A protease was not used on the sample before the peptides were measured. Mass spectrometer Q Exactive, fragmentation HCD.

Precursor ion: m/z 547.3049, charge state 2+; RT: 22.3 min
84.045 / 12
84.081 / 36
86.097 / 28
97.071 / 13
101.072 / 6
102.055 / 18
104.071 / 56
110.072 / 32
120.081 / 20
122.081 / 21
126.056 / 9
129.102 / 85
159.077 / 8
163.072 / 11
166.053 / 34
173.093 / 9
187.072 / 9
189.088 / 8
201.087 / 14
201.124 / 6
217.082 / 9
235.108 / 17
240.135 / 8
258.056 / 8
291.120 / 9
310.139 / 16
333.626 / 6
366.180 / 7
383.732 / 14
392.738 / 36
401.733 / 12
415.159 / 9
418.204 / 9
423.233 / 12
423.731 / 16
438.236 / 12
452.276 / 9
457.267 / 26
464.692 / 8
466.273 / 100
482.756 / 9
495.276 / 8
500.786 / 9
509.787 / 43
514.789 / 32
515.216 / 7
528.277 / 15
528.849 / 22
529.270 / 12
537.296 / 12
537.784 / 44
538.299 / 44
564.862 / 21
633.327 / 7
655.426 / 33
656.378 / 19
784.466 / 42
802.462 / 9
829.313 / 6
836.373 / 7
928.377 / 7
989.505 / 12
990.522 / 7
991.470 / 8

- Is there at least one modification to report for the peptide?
  No.

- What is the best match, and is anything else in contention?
  RELEKKFSG
Probability correct: 0.98
Other contenders: none

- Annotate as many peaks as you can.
  Imm-E-H2O = 84.045, Imm-K-NH3 = 84.081, Imm-L/I = 86.097, Imm-E = 102.055, Imm-F = 120.081, y2 = 163.072, y3 = 310.139, b6-H2O²⁺ = 383.732, b6²⁺ = 392.738, y4 = 438.236, b7-H2O²⁺ = 457.267, b7²⁺ = 466.273, b8-H2O²⁺ = 500.786, b8²⁺ = 509.787, b4 = 528.277, prec-H2O²⁺ = 538.299, b5 = 656.378, b6 = 784.466

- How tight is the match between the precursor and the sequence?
  Calculated m/z 547.3037 implies an error of +2.3 ppm.